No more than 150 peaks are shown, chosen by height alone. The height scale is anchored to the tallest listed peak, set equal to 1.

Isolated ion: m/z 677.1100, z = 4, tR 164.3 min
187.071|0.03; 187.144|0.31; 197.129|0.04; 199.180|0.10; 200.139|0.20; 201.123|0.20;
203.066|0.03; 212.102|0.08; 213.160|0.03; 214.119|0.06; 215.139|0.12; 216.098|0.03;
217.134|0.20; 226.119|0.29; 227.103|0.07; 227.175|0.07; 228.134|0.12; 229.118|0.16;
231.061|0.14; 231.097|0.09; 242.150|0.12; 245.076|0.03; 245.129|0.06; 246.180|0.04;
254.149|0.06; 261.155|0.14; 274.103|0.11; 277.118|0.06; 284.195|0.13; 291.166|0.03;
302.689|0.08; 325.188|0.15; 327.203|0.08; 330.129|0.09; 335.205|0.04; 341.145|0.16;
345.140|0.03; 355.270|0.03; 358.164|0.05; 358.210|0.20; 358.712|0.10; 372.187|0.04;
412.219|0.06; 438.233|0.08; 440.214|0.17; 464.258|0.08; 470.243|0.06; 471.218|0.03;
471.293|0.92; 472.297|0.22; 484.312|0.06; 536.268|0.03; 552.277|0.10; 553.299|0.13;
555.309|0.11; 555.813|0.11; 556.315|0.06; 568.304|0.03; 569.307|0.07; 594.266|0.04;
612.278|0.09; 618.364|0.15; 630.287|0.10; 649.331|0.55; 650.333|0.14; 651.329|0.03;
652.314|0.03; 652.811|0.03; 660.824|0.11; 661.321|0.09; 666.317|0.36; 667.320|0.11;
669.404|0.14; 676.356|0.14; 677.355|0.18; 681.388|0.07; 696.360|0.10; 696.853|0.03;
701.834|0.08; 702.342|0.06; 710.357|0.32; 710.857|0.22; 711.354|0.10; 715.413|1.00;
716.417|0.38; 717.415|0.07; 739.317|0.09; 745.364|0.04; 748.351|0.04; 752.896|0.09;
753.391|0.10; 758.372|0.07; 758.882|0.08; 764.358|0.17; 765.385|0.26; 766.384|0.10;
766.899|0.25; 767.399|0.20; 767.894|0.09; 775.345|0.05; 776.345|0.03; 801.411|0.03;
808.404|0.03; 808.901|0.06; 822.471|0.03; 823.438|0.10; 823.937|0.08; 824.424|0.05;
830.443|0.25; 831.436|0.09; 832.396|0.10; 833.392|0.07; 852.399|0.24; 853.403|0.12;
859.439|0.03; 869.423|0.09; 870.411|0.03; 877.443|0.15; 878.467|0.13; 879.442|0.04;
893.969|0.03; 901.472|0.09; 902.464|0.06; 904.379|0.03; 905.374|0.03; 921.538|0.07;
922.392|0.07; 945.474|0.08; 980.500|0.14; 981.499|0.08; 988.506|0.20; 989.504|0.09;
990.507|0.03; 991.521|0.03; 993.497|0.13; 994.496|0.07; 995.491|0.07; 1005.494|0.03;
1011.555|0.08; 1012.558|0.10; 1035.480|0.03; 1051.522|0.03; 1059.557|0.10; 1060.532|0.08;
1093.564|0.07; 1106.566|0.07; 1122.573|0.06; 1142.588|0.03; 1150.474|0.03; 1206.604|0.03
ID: NIVHC[+57.0215]DLKPENVLLASADPFPQVK selected as M+1
Confidence: 0.90
Chemical formula: C121H194N32O36S | Calculated monoisotopic mass: 2703.4054 Da | Intensity explained: 48% | Cleavages seen: 18 of 23 | Stretches of unproven order: N1-I2, C5-D6, P9-E10, P21-Q22, V23-K24
Explained peaks: 200.139 a2; 228.134 b2; 246.180 y2; 274.103 int(SAD); 325.188 int(PQV); 327.203 b3; 341.145 int(PEN); 345.140 int(ASAD); 358.210 y6(2+); 358.712 y6(2+) M+1; 440.214 int(PENV); 464.258 b4; 470.243 int(PFPQ); 471.293 y4; 472.297 y4 M+1; 553.299 int(PENVL); 569.307 int(PFPQV); 618.364 y5; 652.314 b11-NH3(2+); 652.811 b11-NH3(2+) M+1; 660.824 b11(2+); 661.321 b11(2+) M+1; 696.360 b19(3+); 701.834 b12-NH3(2+); 702.342 b12-NH3(2+) M+1; 710.357 b12(2+); 710.857 b12(2+) M+1; 711.354 b12(2+) M+2; 715.413 y6; 716.417 y6 M+1; 717.415 y6 M+2; 739.317 b6; 758.372 b13-NH3(2+); 766.899 b13(2+); 767.399 b13(2+) M+1; 767.894 b13(2+) M+2; 823.438 b14(2+); 823.937 b14(2+) M+1; 830.443 y7; 852.399 b7; 853.403 b7 M+1; 893.969 b16-NH3(2+); 901.472 y8; 902.464 b16(2+); 980.500 b8; 981.499 b8 M+1; 988.506 y9; 989.504 y9 M+1; 990.507 y9 M+2; 1059.557 y10; 1060.532 b9-NH3; 1206.604 b10

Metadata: Taxonomy: Homo sapiens. Sample details: strain: OVISE; material: cultured cells; genotype: ARID1A mutant with tet-inducible wild-type ARID1A; treatment: vehicle (DMSO); time: 96 h; medium: RPMI 1640 with 10% fetal calf serum. Proteins were digested with trypsin. For these spectra the fragmentation method was HCD.